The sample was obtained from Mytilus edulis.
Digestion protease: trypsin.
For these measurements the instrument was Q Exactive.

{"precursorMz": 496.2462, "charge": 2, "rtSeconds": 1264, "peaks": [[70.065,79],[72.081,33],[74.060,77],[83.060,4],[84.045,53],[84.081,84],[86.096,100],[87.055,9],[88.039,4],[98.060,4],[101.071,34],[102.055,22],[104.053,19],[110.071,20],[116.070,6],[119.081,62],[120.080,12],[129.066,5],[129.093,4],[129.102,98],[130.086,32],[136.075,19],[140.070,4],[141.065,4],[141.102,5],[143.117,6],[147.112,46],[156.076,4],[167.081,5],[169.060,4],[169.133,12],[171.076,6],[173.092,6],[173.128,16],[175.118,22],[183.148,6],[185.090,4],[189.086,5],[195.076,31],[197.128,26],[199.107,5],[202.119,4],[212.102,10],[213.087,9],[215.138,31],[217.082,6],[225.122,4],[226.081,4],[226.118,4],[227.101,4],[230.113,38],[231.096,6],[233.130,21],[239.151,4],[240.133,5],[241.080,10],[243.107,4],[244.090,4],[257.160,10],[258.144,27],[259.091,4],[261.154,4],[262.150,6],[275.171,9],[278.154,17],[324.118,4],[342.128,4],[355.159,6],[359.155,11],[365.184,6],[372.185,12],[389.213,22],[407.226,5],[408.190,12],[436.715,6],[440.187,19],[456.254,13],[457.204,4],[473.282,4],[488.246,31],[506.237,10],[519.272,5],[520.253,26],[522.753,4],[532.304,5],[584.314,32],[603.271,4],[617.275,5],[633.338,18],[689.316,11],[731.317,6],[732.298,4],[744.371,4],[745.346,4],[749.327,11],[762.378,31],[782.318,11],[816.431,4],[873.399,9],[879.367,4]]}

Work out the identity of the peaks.
147.112 → y1 +K
275.171 → y2 +Q
389.213 → y3 +N
520.253 → y4 +M
633.338 → y5 +L
762.378 → y6 +E
230.113 → b2 +TQ
359.155 → b3 +E
129.102 → y1-H2O
130.086 → y1-NH3
257.160 → y2-H2O
258.144 → y2-NH3
372.185 → y3-NH3
744.371 → y6-H2O
745.346 → y6-NH3
436.715 → y7-H2O^2+
212.102 → b2-H2O
213.087 → b2-NH3
342.128 → b3-NH3
74.060 → a1
202.119 → a2
84.045 → immonium E-H2O
84.081 → immonium K-NH3
86.096 → immonium L/I
87.055 → immonium N
101.071 → immonium Q
102.055 → immonium E
104.053 → immonium M

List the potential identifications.
TQELMNQK
Assignment confidence: almost certain